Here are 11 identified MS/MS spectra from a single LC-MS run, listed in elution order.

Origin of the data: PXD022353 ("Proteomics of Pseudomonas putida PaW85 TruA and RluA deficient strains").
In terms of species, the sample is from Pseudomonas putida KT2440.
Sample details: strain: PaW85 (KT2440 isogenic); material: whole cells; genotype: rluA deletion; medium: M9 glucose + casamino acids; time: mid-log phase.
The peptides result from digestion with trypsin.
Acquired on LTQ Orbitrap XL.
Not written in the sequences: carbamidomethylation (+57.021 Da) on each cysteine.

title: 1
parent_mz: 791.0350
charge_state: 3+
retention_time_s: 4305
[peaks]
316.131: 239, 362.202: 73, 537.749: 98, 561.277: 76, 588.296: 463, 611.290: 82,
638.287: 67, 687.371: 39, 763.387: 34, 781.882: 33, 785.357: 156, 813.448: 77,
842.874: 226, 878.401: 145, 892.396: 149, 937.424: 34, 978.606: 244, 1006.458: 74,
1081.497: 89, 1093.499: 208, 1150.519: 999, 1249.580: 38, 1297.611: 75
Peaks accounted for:
- 362.202: y(3)+
- 588.296: y(5)+
- 687.371: y(6)+
- 1093.499: y(9)+
- 1150.519: y(10)+
- 1297.611: y(11)+
- 638.287: b(6)+
- 937.424: b(9)+
- 537.749: b(10)++
- 611.290: b(11)++
- 785.357: b(14)++
- 842.874: b(15)++
- 892.396: b(16)++
Ranked matches:
  KGDHAEPTTHFGYQDVPESQK: 90%
Calculated mass: 2370.0877 Da
Residues the ladder does not order: K1-E6, P7-T9, Y13-Q14, P17-E18, S19-K21

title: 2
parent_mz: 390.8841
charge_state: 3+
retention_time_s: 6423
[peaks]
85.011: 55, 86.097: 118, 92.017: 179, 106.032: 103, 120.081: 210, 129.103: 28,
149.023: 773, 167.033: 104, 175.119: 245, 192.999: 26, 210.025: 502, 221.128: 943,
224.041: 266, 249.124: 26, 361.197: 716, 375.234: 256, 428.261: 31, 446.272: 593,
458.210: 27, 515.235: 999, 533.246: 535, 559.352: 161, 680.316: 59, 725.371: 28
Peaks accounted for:
- 175.119: y(1)+
- 375.234: y(3)+
- 446.272: y(4)+
- 559.352: y(5)+
- 458.210: b(3)+
- 515.235: b(4)+
- 725.371: b(6)+
- 428.261: y(4)-H2O+
- 86.097: immonium L/I
Ranked matches:
  RWDGPLATVR: 99%
Calculated mass: 1169.6305 Da
Residues the ladder does not order: R1-D3, T8-V9

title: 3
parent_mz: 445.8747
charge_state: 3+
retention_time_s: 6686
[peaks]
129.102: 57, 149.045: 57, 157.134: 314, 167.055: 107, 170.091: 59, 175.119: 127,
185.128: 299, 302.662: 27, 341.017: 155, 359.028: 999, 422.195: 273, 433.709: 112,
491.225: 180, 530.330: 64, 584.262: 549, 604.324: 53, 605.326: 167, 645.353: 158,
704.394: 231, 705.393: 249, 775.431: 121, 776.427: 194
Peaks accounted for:
- 175.119: y(1)+
- 302.662: y(5)++
- 433.709: y(7)++
- 491.225: y(8)++
- 584.262: y(9)++
- 422.195: y(10)+++
Ranked matches:
  APWDFDRDSAR: 99%
Calculated mass: 1334.6004 Da
Residues the ladder does not order: F5-D6, R7-A10

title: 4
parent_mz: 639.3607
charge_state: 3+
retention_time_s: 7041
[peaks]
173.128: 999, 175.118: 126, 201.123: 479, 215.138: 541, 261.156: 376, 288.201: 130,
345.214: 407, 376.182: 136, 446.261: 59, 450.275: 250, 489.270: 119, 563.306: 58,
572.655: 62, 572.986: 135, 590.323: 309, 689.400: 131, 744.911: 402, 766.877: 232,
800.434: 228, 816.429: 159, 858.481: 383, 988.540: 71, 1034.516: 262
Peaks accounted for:
- 175.118: y(1)+
- 489.270: y(4)+
- 590.323: y(5)+
- 689.400: y(6)+
- 988.540: y(9)+
- 563.306: y(10)++
- 744.911: y(13)++
- 858.481: y(15)++
- 572.655: y(15)+++
- 201.123: b(2)+
- 800.434: y(14)-NH3++
- 173.128: a(2)+
Ranked matches:
  SIVQHLIHGELVTKGER: 99%
Calculated mass: 1915.0639 Da
Residues the ladder does not order: S1-I2, V3-Q4, H5-I7, G9-L11, K14-E16

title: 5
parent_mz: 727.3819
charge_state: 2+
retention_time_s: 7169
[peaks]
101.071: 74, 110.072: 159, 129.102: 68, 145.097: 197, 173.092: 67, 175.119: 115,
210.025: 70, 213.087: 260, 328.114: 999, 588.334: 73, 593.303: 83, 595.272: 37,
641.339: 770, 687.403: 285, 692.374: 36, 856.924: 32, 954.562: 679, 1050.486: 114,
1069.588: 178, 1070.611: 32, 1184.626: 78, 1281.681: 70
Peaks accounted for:
- 588.334: y(5)+
- 687.403: y(6)+
- 954.562: y(9)+
- 1069.588: y(10)+
- 1184.626: y(11)+
- 1281.681: y(12)+
- 641.339: y(12)++
- 173.092: b(2)+
- 129.102: y(1)-H2O+
- 145.097: a(2)+
- 213.087: PD internal
- 328.114: PDD internal
- 595.272: PDDPAV internal
- 101.071: immonium Q
Ranked matches:
  TAPDDPAVVQAIEK: 90%
Calculated mass: 1452.7460 Da
Residues the ladder does not order: T1-A2, P6-V8, Q10-K14

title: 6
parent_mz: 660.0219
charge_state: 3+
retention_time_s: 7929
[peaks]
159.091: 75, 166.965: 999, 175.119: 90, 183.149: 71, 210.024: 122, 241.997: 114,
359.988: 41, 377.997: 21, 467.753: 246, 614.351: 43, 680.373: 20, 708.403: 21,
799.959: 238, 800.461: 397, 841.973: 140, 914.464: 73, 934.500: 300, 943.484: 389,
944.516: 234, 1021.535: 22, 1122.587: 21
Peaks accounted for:
- 175.119: y(1)+
- 708.403: y(5)+
- 934.500: y(7)+
- 467.753: y(7)++
- 1021.535: y(8)+
- 1122.587: y(9)+
- 614.351: b(6)+
Ranked matches:
  ASKVDLLETSPEELYKR: 90%
Calculated mass: 1977.0419 Da
Residues the ladder does not order: A1-L6, L7-E8, P11-E12, E13-K16

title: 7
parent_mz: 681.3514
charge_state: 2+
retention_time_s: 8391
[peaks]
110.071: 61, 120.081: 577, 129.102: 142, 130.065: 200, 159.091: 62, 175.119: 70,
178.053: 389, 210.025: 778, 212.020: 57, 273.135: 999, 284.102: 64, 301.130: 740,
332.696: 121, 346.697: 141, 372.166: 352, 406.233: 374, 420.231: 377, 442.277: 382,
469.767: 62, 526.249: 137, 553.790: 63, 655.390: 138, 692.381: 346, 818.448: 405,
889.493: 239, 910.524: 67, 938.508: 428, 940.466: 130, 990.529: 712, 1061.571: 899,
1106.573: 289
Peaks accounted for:
- 175.119: y(1)+
- 442.277: y(4)+
- 655.390: y(6)+
- 818.448: y(7)+
- 889.493: y(8)+
- 990.529: y(9)+
- 1061.571: y(10)+
- 301.130: b(2)+
- 372.166: b(3)+
- 284.102: b(2)-NH3+
- 273.135: a(2)+
- 159.091: immonium W
Ranked matches:
  NWATAYNVPAVR: 99%
Calculated mass: 1360.6888 Da
Residues the ladder does not order: N1-W2, N7-V8, P9-V11

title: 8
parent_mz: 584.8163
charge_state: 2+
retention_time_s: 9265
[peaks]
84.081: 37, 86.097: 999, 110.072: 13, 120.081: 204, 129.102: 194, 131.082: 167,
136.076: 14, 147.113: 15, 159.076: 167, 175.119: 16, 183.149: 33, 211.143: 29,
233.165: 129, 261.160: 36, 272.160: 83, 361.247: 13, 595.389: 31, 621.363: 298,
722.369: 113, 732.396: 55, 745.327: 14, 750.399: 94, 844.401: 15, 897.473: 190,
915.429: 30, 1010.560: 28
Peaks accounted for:
- 147.113: y(1)+
- 361.247: y(3)+
- 621.363: y(5)+
- 750.399: y(6)+
- 897.473: y(7)+
- 1010.560: y(8)+
- 159.076: b(2)+
- 272.160: b(3)+
- 129.102: y(1)-H2O+
- 732.396: y(6)-H2O+
- 131.082: a(2)+
- 233.165: LF-CO internal
- 261.160: LF internal
- 84.081: immonium K-NH3
- 86.097: immonium L/I
- 120.081: immonium F
- 136.076: immonium Y
Ranked matches:
  SALFEPYTLK: 99%
Calculated mass: 1167.6176 Da
Residues the ladder does not order: S1-A2, P6-Y7, T8-L9

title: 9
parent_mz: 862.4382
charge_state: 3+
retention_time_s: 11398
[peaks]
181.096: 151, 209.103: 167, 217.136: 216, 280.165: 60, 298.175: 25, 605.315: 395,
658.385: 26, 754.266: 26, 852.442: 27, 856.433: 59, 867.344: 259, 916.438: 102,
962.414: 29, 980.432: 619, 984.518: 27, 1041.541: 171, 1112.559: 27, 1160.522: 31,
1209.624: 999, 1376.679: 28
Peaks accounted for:
- 658.385: y(6)+
- 984.518: y(9)+
- 1041.541: y(10)+
- 1112.559: y(11)+
- 1209.624: y(12)+
- 605.315: y(12)++
- 754.266: b(7)+
- 867.344: b(8)+
- 980.432: b(9)+
- 1376.679: b(13)+
- 962.414: b(9)-H2O+
- 1160.522: b(11)-H2O+
- 856.433: p-H2O+++
- 209.103: HA internal
- 280.165: PTV-H2O internal
- 298.175: PTV internal
Ranked matches:
  EHAEDGDILPTVVPAGPDNPLGPFK: 90%
Calculated mass: 2584.2809 Da
Residues the ladder does not order: E1-D7, P10-V13, P17-N19, P20-K25

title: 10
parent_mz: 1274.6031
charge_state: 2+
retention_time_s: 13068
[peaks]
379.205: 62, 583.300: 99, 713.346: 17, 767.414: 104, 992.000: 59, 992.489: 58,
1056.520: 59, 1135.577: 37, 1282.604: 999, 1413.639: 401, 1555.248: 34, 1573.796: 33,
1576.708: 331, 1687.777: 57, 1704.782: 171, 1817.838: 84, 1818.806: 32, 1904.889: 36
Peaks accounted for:
- 379.205: y(3)+
- 583.300: y(5)+
- 767.414: y(7)+
- 1056.520: y(10)+
- 1282.604: y(12)+
- 1413.639: y(13)+
- 1576.708: y(14)+
- 1704.782: y(15)+
- 1817.838: y(16)+
- 1904.889: y(17)+
- 1135.577: b(10)+
- 713.346: b(7)-H2O+
Ranked matches:
  LTLNDSSLQYMPESSDALGFGFR: 90%
Calculated mass: 2547.1952 Da
Residues the ladder does not order: L1-S6, P12-E13, S14-D16, A17-L18, G19-F20, G21-R23

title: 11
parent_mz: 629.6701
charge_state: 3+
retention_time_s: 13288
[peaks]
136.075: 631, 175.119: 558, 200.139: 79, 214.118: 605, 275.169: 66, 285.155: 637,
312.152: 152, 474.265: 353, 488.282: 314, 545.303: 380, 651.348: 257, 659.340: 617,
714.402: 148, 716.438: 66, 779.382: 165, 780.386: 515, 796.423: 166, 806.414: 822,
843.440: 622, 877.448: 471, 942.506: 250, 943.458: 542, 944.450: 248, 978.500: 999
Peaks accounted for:
- 175.119: y(1)+
- 474.265: y(4)+
- 545.303: y(5)+
- 659.340: y(6)+
- 806.414: y(7)+
- 877.448: y(8)+
- 978.500: y(9)+
- 214.118: b(2)+
- 285.155: b(3)+
- 796.423: b(8)+
- 312.152: PDV internal
Ranked matches:
  VNAISPDVITAFNAALDR: 99%
Calculated mass: 1885.9898 Da
Residues the ladder does not order: V1-N2, I4-V8, A15-D17